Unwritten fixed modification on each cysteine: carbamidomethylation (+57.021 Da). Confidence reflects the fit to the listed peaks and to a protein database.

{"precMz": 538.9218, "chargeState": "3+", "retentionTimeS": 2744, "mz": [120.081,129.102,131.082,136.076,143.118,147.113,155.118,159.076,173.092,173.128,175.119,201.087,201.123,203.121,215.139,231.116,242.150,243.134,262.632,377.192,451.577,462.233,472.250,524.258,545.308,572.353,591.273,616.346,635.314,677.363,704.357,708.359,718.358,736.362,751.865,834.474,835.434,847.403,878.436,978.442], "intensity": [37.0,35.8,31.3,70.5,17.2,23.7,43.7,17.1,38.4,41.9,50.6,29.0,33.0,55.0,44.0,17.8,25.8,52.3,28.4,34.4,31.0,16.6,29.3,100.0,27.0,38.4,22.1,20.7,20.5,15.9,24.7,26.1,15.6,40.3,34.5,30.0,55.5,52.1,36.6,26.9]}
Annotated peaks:
175.119 y1 +R
524.258 y4 +PHD
262.632 y4²⁺
136.076 imm. Y
ID: QQGLYDSDALPHDR (0.60); or none of these (0.40)

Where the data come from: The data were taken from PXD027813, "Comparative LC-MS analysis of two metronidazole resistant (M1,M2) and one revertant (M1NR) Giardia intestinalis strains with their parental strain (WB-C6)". Source species: Giardia lamblia ATCC 50803. Protease used: trypsin. Spectra from Q Exactive Plus, fragmentation method HCD.